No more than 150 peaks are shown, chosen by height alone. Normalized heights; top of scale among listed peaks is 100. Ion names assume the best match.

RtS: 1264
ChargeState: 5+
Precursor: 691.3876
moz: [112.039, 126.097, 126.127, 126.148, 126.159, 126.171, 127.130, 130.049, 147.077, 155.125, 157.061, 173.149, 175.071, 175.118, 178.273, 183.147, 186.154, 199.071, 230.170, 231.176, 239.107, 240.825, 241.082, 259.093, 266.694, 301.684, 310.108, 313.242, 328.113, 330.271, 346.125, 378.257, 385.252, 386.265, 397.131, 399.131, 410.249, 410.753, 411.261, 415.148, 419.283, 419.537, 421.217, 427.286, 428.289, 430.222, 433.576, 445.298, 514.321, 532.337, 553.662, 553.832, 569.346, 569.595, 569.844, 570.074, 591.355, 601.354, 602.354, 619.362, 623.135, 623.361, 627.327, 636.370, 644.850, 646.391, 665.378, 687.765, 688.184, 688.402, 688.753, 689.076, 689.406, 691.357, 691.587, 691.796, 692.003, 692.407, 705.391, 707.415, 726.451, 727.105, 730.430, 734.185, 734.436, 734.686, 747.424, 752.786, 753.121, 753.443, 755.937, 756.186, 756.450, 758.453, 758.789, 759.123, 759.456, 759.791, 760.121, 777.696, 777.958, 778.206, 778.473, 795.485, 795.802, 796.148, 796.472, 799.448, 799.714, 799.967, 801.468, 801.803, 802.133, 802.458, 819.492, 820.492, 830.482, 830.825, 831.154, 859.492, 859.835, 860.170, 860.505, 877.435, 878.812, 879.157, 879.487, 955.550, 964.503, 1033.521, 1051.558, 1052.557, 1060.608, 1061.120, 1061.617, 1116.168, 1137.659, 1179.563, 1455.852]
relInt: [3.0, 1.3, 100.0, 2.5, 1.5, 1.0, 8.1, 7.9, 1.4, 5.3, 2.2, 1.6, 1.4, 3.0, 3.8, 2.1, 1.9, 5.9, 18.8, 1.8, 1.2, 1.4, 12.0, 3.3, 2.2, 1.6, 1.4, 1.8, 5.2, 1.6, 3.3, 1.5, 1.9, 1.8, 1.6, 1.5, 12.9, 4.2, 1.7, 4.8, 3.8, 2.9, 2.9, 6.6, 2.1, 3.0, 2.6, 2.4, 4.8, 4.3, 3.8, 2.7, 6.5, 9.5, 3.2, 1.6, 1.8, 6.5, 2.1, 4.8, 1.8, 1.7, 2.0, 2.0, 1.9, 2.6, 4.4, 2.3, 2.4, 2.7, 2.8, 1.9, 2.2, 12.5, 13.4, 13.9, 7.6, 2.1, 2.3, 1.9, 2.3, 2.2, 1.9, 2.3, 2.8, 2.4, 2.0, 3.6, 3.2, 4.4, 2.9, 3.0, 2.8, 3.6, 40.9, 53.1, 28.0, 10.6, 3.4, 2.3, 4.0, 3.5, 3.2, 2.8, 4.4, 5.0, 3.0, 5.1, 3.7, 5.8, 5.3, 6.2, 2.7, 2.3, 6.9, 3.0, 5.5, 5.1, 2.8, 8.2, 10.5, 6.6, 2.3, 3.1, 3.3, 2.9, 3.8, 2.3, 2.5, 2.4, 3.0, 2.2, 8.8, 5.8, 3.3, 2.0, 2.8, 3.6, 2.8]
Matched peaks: 126.127 (tag reporter), 127.130 (tag reporter), 175.118 (y_1), 230.170 (whole tag), 231.176 (whole tag iso1), 241.082 (b_2-H2O), 259.093 (b_2), 266.694 (y_2++), 328.113 (b_3-H2O), 346.125 (b_3), 410.249 (y_5++), 410.753 (y_5++ iso1), 415.148 (b_4-H2O), 430.222 (b_6-H2O++), 619.362 (int(SSSK[TMT6plex])), 646.391 (y_7++), 758.789 (y_14+++), 759.123 (y_14+++ iso1), 759.456 (y_14+++ iso2), 759.791 (y_14+++ iso3), 801.468 (y_15+++), 801.803 (y_15+++ iso1), 802.133 (y_15+++ iso2), 819.492 (y_5), 820.492 (y_5 iso1), 830.482 (y_16+++), 859.492 (y_17+++), 877.435 (b_6), 878.812 (b_18+++), 1033.521 (b_8-H2O), 1137.659 (y_14++), 1179.563 (b_9)
Hits: {"[Acetyl]-SESSSK[TMT6plex]SSQPLASK[TMT6plex]QEK[TMT6plex]DGTEK[TMT6plex]R": 0.90}
Mods: acetylation on the N-terminus, a TMT 6/10/11-plex tag on K6, a TMT 6/10/11-plex tag on K14, a TMT 6/10/11-plex tag on K17 and a TMT 6/10/11-plex tag on K22; Calculated mass: 3451.8930 Da; Error: +2.5 ppm; Intensity explained: 50%; Taxon: Homo sapiens; Precursor neutral mass: 3451.902 Da

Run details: The study's record names Homo sapiens and Rattus norvegicus. Proteins were subjected to digestion with Arg-C. Instrument: Orbitrap Fusion Lumos; fragmentation: HCD.